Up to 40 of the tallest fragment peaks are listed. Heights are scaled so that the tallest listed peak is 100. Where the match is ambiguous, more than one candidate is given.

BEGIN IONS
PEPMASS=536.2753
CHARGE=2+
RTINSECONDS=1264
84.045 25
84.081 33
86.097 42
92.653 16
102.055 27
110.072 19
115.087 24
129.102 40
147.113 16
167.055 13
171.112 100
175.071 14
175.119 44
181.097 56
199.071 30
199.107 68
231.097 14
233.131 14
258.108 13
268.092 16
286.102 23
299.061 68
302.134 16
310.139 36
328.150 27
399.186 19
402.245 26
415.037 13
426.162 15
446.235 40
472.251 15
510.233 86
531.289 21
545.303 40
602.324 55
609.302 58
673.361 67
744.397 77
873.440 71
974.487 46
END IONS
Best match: PTEAAAEINR - 0.99
Formula: C44H74N14O17 | Error: +0.4 ppm | Intensity explained: 58% | Precursor neutral mass: 1070.536 Da | Residues whose order the peaks leave open: I8-N9
Fragment matches: 171.112 -> a2 | 744.397 -> y7 | 873.440 -> y8 | 199.107 -> b2 | 673.361 -> y6 | 181.097 -> b2-H2O | 602.324 -> y5 | 974.487 -> y9 | 175.119 -> y1 | 86.097 -> Imm-L/I | 310.139 -> b3-H2O | 328.150 -> b3 | 102.055 -> Imm-E | 402.245 -> y3 | 84.045 -> Imm-E-H2O | 531.289 -> y4 | 399.186 -> b4 | 302.134 -> int TEA | 231.097 -> int TE

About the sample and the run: The biological material was derived from Sparus aurata. Recorded for this sample: material: skin mucus; treatment: hypoxia. Proteins were subjected to digestion with trypsin. The instrument in this experiment was Q Exactive.